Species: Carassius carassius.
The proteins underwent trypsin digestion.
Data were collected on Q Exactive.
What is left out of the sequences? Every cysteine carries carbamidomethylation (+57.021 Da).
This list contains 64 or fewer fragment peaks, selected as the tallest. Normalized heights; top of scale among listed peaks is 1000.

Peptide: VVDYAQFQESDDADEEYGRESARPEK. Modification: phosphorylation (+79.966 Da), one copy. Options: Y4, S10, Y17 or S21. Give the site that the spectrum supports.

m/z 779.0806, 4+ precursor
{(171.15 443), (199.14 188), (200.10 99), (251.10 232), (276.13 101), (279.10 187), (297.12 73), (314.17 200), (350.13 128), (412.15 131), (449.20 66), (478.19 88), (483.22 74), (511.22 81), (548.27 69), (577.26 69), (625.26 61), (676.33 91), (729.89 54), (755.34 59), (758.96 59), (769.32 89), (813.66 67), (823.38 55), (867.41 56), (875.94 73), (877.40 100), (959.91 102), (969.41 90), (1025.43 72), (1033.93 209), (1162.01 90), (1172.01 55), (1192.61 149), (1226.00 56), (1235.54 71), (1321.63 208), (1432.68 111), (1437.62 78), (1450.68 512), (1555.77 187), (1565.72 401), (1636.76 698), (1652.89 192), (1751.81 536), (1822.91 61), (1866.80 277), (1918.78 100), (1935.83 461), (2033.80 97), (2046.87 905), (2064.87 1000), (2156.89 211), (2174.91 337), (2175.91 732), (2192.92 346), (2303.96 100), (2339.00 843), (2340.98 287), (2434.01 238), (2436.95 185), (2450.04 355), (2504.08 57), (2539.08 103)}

Site assignment: S10 (VVDYAQFQES(ph)DDADEEYGRESARPEK). Fits S10, not Y4: b5 at 548.27, b6 at 676.33 and y17 at 2033.80. The ion evidence from y12 at 1450.68, y14 at 1636.76 and y15 at 1751.81 matches a modified S10 and not a modification on Y17. The modification must be on S10, not on S21, to fit y12 at 1450.68, y14 at 1636.76 and y15 at 1751.81.

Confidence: secure, 99%
Fragment assignments:
- a2, 171.15
- b2, 199.14
- internal-AQ, 200.10
- internal-DY-CO, 251.10
- internal-QF, 276.13
- internal-DY, 279.10
- b3, 314.17
- internal-DYA, 350.13
- internal-VDYA, 449.20
- b5, 548.27
- b6, 676.33
- y10, 1192.61
- y11, 1321.63
- y12-H2O, 1432.68
- y12, 1450.68
- y13, 1565.72
- y14, 1636.76
- y15, 1751.81
- y16, 1866.80
- y17-H3PO4, 1935.83
- y17, 2033.80
- y18-H3PO4, 2064.87
- y19-H3PO4, 2192.92
- y22-H3PO4, 2539.08